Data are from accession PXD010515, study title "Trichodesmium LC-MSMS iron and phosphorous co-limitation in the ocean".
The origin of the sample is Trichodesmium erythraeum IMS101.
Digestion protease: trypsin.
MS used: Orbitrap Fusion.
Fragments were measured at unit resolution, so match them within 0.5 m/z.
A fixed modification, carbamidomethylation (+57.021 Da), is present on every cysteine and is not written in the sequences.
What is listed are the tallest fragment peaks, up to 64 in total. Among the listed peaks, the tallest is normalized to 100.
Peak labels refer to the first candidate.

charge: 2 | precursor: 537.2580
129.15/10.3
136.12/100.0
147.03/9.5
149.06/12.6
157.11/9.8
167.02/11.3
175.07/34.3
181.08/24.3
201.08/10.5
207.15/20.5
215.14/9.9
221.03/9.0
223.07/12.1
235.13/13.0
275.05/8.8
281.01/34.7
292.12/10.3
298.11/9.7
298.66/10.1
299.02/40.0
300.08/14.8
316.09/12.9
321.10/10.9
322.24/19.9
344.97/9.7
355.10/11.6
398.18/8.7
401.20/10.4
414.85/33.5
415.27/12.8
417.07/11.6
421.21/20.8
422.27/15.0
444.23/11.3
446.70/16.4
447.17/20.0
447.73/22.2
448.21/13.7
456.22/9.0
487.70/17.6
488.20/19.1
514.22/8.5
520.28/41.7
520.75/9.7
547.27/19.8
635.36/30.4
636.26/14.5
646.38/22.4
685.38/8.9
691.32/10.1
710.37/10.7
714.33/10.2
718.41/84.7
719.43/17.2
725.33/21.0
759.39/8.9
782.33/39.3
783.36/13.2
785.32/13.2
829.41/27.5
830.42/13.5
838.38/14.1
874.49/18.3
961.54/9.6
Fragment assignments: y1-H2O at 157.11, y1 at 175.07, b2-NH3 at 275.05, b2 at 292.12, y2 at 322.24, y3 at 421.21, y4 at 520.28, y5 at 635.36, y5 iso1 at 636.26, y6 at 782.33, y6 iso1 at 783.36
Putative peptide: YQM[Oxidation]DVVFR
Estimated probability: 99%
Error: +0.3 ppm
Share of listed intensity explained: 20%
Bond coverage: 6 of 7
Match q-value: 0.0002
Source protein: Histidine--tRNA ligase (hisS, Q117Y8)
Protein positions: 121-128
Organism: Trichodesmium erythraeum
Measured neutral mass: 1072.501 Da